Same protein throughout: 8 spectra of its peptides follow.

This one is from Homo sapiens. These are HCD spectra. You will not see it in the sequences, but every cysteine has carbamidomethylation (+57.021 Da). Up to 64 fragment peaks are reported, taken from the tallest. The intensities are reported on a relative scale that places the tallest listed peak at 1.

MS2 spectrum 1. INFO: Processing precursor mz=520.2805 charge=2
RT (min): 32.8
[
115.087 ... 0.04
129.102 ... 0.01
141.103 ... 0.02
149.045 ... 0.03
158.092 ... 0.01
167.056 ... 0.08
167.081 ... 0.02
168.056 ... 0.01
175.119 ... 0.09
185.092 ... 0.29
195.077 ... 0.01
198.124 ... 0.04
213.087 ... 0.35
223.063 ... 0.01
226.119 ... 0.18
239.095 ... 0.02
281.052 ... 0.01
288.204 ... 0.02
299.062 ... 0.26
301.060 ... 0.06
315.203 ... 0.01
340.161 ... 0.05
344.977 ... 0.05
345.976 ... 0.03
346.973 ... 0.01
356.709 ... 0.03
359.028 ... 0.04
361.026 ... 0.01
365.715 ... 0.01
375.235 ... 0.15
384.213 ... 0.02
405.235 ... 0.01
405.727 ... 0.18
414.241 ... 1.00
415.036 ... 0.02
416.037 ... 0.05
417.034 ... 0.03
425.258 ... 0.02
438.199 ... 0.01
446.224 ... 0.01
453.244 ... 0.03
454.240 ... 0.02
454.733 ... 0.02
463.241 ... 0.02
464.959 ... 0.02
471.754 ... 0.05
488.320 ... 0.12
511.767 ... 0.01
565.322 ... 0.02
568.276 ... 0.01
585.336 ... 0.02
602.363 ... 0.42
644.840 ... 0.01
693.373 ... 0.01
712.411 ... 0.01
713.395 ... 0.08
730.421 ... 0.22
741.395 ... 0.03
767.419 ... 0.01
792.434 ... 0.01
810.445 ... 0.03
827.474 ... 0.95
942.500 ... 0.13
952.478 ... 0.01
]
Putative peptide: PDPQNISLR
Conf.: 99%
Alternative assignments: none close
Ion assignments:
* 175.119 = y1 +R
* 288.204 = y2 +L
* 375.235 = y3 +S
* 488.320 = y4 +I
* 602.363 = y5 +N
* 730.421 = y6 +Q
* 365.715 = y6^2
* 827.474 = y7 +P
* 414.241 = y7^2
* 942.500 = y8 +D
* 471.754 = y8^2
* 213.087 = b2 +PD
* 438.199 = b4 +PQ
* 158.092 = y1-NH3
* 585.336 = y5-NH3
* 712.411 = y6-H2O
* 713.395 = y6-NH3
* 356.709 = y6-H2O^2
* 810.445 = y7-NH3
* 405.235 = y7-H2O^2
* 405.727 = y7-NH3^2
* 463.241 = y8-NH3^2
* 195.077 = b2-H2O
* 185.092 = a2
* 511.767 = parent-NH3^2
* 198.124 = internal PQ-CO
* 226.119 = internal PQ
* 340.161 = internal PQN
* 453.244 = internal PQNI

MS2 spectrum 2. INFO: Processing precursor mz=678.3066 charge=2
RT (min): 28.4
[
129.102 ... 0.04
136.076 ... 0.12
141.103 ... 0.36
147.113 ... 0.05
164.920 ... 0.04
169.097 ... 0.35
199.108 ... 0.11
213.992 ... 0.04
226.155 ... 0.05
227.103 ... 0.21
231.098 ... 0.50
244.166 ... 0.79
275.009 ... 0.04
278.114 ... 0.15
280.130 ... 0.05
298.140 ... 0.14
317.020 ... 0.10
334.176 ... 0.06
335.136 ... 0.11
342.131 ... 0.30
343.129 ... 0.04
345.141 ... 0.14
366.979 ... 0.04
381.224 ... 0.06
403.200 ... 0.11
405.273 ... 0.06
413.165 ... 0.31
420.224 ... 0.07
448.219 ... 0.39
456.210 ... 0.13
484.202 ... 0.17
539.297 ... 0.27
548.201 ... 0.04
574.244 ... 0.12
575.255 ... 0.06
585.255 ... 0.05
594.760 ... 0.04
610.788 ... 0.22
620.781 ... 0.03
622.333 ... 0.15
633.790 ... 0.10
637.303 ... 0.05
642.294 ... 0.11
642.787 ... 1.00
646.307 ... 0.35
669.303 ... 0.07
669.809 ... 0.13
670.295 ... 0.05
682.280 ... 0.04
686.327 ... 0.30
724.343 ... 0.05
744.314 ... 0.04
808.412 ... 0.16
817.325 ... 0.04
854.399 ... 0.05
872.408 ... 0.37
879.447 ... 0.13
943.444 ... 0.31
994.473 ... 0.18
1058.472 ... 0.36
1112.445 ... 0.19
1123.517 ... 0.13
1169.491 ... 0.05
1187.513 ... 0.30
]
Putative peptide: APEDAWM(ox)GTHPK
Conf.: 99%
Alternative assignments: none close
Ion assignments:
* 147.113 = y1 +K
* 244.166 = y2 +P
* 381.224 = y3 +H
* 539.297 = y5 +GT
* 686.327 = y6 +M(ox)
* 872.408 = y7 +W
* 943.444 = y8 +A
* 1058.472 = y9 +D
* 1187.513 = y10 +E
* 642.787 = y11^2 +P
* 169.097 = b2 +AP
* 298.140 = b3 +E
* 413.165 = b4 +D
* 484.202 = b5 +A
* 817.325 = b7 +WM(ox)
* 1112.445 = b10 +GTH
* 129.102 = y1-H2O
* 226.155 = y2-H2O
* 622.333 = y6-CH4SO
* 808.412 = y7-CH4SO
* 854.399 = y7-H2O
* 879.447 = y8-CH4SO
* 994.473 = y9-CH4SO
* 1123.517 = y10-CH4SO
* 1169.491 = y10-H2O
* 585.255 = y10-H2O^2
* 610.788 = y11-CH4SO^2
* 280.130 = b3-H2O
* 141.103 = a2
* 456.210 = a5
* 646.307 = parent-CH4SO^2
* 669.303 = parent-H2O^2
* 199.108 = internal PE-CO
* 227.103 = internal PE
* 342.131 = internal PED

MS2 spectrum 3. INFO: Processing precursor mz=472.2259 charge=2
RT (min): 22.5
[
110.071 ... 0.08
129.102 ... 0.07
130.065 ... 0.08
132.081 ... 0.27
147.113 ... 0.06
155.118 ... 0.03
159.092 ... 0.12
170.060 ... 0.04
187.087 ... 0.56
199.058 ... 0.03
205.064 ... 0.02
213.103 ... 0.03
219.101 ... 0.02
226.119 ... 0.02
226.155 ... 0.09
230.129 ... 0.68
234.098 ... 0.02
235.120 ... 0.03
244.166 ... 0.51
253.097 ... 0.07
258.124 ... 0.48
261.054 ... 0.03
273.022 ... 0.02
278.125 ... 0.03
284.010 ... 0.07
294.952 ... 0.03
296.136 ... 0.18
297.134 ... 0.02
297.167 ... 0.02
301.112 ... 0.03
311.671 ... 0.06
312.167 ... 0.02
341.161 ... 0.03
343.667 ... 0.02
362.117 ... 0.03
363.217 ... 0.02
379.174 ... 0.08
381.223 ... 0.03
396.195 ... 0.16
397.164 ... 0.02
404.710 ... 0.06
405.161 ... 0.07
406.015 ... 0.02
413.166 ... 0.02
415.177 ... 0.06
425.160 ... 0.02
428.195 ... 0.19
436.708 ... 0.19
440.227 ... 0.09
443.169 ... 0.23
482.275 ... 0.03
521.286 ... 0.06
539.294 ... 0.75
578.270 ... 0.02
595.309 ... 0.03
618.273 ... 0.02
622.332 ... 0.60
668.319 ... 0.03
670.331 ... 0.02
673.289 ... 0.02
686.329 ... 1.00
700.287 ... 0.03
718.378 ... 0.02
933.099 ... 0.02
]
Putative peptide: AWM(ox)GTHPK
Conf.: 99%
Alternative assignments: none close
Ion assignments:
* 147.113 = y1 +K
* 244.166 = y2 +P
* 381.223 = y3 +H
* 482.275 = y4 +T
* 539.294 = y5 +G
* 686.329 = y6 +M(ox)
* 343.667 = y6^2
* 436.708 = y7^2 +W
* 258.124 = b2 +AW
* 405.161 = b3 +M(ox)
* 700.287 = b6 +GTH
* 129.102 = y1-H2O
* 226.155 = y2-H2O
* 363.217 = y3-H2O
* 521.286 = y5-H2O
* 622.332 = y6-CH4SO
* 668.319 = y6-H2O
* 311.671 = y6-CH4SO^2
* 404.710 = y7-CH4SO^2
* 428.195 = y7-NH3^2
* 341.161 = b3-CH4SO
* 230.129 = a2
* 440.227 = parent-CH4SO^2
* 205.064 = internal M(ox)G
* 235.120 = internal HP
* 278.125 = internal GTH-H2O
* 296.136 = internal GTH
* 443.169 = internal M(ox)GTH
* 110.071 = imm H
* 159.092 = imm W

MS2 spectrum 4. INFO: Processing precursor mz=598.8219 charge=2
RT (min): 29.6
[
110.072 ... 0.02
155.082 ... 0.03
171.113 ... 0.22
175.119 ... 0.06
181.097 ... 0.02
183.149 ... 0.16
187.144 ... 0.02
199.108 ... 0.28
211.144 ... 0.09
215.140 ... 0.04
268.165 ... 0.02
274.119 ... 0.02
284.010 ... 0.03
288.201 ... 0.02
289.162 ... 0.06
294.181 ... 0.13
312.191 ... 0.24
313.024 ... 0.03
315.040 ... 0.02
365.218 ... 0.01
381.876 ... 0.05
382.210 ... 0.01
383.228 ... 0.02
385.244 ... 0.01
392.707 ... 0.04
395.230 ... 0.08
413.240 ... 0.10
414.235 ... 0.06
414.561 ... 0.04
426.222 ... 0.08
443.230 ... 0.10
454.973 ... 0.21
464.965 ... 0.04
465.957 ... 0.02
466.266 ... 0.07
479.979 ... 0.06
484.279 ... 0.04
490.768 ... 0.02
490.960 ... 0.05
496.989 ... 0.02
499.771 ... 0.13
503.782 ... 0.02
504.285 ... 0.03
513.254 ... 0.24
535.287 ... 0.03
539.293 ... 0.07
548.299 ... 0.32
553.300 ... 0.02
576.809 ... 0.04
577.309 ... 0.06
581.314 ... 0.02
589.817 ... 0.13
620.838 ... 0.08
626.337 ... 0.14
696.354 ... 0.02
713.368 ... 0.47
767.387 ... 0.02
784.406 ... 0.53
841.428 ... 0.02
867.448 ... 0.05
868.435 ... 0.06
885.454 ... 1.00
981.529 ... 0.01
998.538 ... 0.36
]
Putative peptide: TPITASLSHNR
Conf.: 99%
Alternative assignments: none close
Ion assignments:
* 175.119 = y1 +R
* 289.162 = y2 +N
* 426.222 = y3 +H
* 513.254 = y4 +S
* 626.337 = y5 +L
* 713.368 = y6 +S
* 784.406 = y7 +A
* 392.707 = y7^2
* 885.454 = y8 +T
* 443.230 = y8^2
* 998.538 = y9 +I
* 499.771 = y9^2
* 548.299 = y10^2 +P
* 199.108 = b2 +TP
* 312.191 = b3 +I
* 413.240 = b4 +T
* 484.279 = b5 +A
* 767.387 = y7-NH3
* 867.448 = y8-H2O
* 868.435 = y8-NH3
* 490.768 = y9-H2O^2
* 539.293 = y10-H2O^2
* 181.097 = b2-H2O
* 294.181 = b3-H2O
* 395.230 = b4-H2O
* 466.266 = b5-H2O
* 553.300 = b6-H2O
* 171.113 = a2
* 385.244 = a4
* 589.817 = parent-H2O^2
* 183.149 = internal PI-CO
* 187.144 = internal IT-CO
* 211.144 = internal PI
* 215.140 = internal IT
* 383.228 = internal PITA
* 110.072 = imm H

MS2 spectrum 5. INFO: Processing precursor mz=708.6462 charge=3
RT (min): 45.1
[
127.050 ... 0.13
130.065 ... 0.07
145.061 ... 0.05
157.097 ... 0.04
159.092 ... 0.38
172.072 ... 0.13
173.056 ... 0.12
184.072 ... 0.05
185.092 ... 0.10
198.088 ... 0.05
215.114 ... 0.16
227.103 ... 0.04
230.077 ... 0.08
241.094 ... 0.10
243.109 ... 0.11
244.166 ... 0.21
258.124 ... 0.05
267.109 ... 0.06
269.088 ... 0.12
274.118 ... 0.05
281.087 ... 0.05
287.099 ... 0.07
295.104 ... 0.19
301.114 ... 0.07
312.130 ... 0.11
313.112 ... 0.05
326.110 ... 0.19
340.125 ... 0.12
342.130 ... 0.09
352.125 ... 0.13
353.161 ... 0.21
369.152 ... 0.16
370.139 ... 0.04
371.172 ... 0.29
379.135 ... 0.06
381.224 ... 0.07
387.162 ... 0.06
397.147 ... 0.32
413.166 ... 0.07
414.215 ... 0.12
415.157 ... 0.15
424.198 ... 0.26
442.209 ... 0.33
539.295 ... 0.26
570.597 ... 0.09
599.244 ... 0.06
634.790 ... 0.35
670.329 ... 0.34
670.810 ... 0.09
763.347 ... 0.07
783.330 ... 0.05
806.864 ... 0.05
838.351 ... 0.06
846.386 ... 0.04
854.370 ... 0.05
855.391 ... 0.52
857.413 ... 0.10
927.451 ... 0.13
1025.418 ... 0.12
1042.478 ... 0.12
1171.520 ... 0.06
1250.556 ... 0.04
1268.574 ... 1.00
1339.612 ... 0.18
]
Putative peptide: GDGGGAPSWAPEDAWMGTHPK
Conf.: 99%
Alternative assignments: none close
Ion assignments:
* 244.166 = y2 +PK
* 381.224 = y3 +H
* 539.295 = y5 +GT
* 670.329 = y6 +M
* 927.451 = y8 +AW
* 1042.478 = y9 +D
* 1171.520 = y10 +E
* 1268.574 = y11 +P
* 634.790 = y11^2
* 1339.612 = y12 +A
* 763.347 = y13^2 +W
* 806.864 = y14^2 +S
* 855.391 = y15^2 +P
* 173.056 = b2 +GD
* 230.077 = b3 +G
* 287.099 = b4 +G
* 415.157 = b6 +GA
* 599.244 = b8 +PS
* 1250.556 = y11-H2O
* 846.386 = y15-H2O^2
* 269.088 = b4-H2O
* 326.110 = b5-H2O
* 397.147 = b6-H2O
* 838.351 = b10-H2O
* 145.061 = a2
* 387.162 = a6
* 157.097 = internal PS-CO
* 172.072 = internal GGG
* 185.092 = internal PS
* 227.103 = internal PE
* 243.109 = internal GGGA
* 258.124 = internal WA
* 274.118 = internal SW
* 342.130 = internal PED
* 353.161 = internal PSW-H2O
* 371.172 = internal PSW
* 413.166 = internal APED
* 442.209 = internal APSW
* 159.092 = imm W

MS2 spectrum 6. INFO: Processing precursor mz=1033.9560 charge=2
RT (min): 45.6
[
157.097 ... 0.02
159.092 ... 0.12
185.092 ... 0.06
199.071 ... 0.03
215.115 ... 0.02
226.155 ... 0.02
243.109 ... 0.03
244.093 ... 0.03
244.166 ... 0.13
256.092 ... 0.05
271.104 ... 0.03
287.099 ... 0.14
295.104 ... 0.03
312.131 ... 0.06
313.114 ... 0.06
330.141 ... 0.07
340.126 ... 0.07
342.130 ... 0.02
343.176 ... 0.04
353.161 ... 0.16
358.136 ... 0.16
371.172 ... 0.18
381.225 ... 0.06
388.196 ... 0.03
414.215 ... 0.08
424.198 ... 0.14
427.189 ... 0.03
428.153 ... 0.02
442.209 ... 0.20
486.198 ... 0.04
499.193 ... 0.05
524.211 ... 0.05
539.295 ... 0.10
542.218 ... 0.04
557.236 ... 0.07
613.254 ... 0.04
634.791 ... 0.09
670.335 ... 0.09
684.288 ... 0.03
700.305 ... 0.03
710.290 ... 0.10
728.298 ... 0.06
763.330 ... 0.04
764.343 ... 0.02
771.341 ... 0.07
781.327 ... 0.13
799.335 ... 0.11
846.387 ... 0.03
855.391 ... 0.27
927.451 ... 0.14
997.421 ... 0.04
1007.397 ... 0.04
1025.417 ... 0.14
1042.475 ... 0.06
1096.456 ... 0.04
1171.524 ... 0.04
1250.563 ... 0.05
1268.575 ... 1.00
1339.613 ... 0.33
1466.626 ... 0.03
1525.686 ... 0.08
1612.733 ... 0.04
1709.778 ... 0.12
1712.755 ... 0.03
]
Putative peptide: DGGGAPSWAPEDAWMGTHPK
Conf.: 99%
Alternative assignments: none close
Ion assignments:
* 244.166 = y2 +PK
* 381.225 = y3 +H
* 539.295 = y5 +GT
* 670.335 = y6 +M
* 927.451 = y8 +AW
* 1042.475 = y9 +D
* 1171.524 = y10 +E
* 1268.575 = y11 +P
* 634.791 = y11^2
* 1339.613 = y12 +A
* 1525.686 = y13 +W
* 1612.733 = y14 +S
* 1709.778 = y15 +P
* 855.391 = y15^2
* 287.099 = b4
* 358.136 = b5 +A
* 542.218 = b7 +PS
* 728.298 = b8 +W
* 799.335 = b9 +A
* 226.155 = y2-H2O
* 1250.563 = y11-H2O
* 846.387 = y15-H2O^2
* 340.126 = b5-H2O
* 524.211 = b7-H2O
* 710.290 = b8-H2O
* 781.327 = b9-H2O
* 330.141 = a5
* 700.305 = a8
* 771.341 = a9
* 157.097 = internal PS-CO
* 185.092 = internal PS
* 243.109 = internal GGGA
* 342.130 = internal PED
* 353.161 = internal PSW-H2O
* 371.172 = internal PSW
* 442.209 = internal APSW
* 159.092 = imm W

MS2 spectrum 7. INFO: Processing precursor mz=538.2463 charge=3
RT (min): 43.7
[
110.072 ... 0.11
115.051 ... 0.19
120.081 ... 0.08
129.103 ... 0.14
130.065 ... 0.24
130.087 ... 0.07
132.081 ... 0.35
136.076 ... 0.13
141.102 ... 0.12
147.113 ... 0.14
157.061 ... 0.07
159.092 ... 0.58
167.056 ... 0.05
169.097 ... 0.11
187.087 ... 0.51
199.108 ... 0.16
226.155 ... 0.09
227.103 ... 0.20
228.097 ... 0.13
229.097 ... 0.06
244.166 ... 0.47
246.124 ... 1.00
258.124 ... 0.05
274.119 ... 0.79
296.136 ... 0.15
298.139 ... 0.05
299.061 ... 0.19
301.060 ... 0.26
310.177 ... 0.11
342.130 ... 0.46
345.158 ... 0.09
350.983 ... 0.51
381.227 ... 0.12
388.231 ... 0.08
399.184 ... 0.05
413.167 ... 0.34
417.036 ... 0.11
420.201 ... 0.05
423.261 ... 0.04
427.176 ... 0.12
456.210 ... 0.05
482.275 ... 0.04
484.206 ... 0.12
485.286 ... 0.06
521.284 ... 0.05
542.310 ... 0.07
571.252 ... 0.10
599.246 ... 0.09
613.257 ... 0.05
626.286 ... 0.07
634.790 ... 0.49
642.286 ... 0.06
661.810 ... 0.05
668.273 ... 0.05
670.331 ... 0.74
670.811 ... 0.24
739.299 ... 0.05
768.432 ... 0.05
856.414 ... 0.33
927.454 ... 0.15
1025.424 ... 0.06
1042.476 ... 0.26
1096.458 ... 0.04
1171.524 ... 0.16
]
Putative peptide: SWAPEDAWMGTHPK
Conf.: 99%
Alternative assignments: none close
Ion assignments:
* 147.113 = y1 +K
* 244.166 = y2 +P
* 381.227 = y3 +H
* 482.275 = y4 +T
* 670.331 = y6 +MG
* 856.414 = y7 +W
* 927.454 = y8 +A
* 1042.476 = y9 +D
* 1171.524 = y10 +E
* 634.790 = y11^2 +P
* 274.119 = b2 +SW
* 345.158 = b3 +A
* 571.252 = b5 +PE
* 129.103 = y1-H2O
* 130.087 = y1-NH3
* 226.155 = y2-H2O
* 521.284 = y5-H2O
* 420.201 = y7-NH3^2
* 626.286 = y11-NH3^2
* 668.273 = b6-H2O
* 739.299 = b7-H2O
* 246.124 = a2
* 141.102 = internal AP-CO
* 169.097 = internal AP
* 199.108 = internal PE-CO
* 227.103 = internal PE
* 258.124 = internal WA
* 296.136 = internal GTH
* 298.139 = internal APE
* 342.130 = internal PED
* 413.167 = internal APED
* 427.176 = internal MGTH
* 599.246 = internal PEDAW
* 110.072 = imm H
* 159.092 = imm W

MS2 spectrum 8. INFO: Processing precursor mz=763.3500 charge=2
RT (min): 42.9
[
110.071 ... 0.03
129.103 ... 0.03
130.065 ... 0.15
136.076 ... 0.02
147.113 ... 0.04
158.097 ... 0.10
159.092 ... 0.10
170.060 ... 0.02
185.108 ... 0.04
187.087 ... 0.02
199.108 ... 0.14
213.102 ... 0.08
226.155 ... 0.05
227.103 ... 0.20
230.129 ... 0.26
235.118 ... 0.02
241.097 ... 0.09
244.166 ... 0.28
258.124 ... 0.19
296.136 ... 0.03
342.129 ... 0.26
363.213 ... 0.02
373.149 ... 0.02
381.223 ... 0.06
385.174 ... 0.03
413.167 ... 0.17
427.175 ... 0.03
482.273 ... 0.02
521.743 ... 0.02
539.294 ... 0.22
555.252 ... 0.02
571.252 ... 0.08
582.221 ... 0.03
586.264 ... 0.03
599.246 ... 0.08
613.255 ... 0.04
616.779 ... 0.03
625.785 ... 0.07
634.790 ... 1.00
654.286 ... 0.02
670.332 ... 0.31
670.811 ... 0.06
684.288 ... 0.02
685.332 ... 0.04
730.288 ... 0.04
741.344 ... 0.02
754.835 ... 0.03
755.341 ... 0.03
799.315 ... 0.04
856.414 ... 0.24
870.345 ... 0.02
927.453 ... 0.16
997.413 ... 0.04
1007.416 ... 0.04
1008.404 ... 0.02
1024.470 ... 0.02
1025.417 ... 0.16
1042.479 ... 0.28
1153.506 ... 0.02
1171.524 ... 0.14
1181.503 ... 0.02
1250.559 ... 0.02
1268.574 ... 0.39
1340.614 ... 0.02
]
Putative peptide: WAPEDAWMGTHPK
Conf.: 99%
Alternative assignments: none close
Ion assignments:
* 147.113 = y1 +K
* 244.166 = y2 +P
* 381.223 = y3 +H
* 482.273 = y4 +T
* 539.294 = y5 +G
* 670.332 = y6 +M
* 856.414 = y7 +W
* 927.453 = y8 +A
* 1042.479 = y9 +D
* 521.743 = y9^2
* 1171.524 = y10 +E
* 586.264 = y10^2
* 1268.574 = y11 +P
* 634.790 = y11^2
* 258.124 = b2 +WA
* 599.246 = b5 +PED
* 129.103 = y1-H2O
* 226.155 = y2-H2O
* 363.213 = y3-H2O
* 1024.470 = y9-H2O
* 1153.506 = y10-H2O
* 1250.559 = y11-H2O
* 625.785 = y11-H2O^2
* 230.129 = a2
* 571.252 = a5
* 754.835 = parent-NH3^2
* 199.108 = internal PE-CO
* 227.103 = internal PE
* 235.118 = internal HP
* 296.136 = internal GTH
* 342.129 = internal PED
* 373.149 = internal DAW
* 413.167 = internal APED
* 427.175 = internal MGTH
* 730.288 = internal PEDAWM
* 110.071 = imm H
* 159.092 = imm W
* 755.341 = parent-NH3^2 13C

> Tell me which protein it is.
tRNA-splicing endonuclease subunit Sen15 (TSEN15, Q8WW01).

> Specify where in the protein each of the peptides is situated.
GDGGGAPSWAPEDAWMGTHPK (25-45), DGGGAPSWAPEDAWMGTHPK (26-45), SWAPEDAWMGTHPK (32-45), WAPEDAWMGTHPK (33-45), APEDAWMGTHPK (34-45), AWMGTHPK (38-45), TPITASLSHNR (108-118), PDPQNISLR (162-170).

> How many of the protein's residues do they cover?
The peptides cover 41 of the 171 residues, i.e. 24%.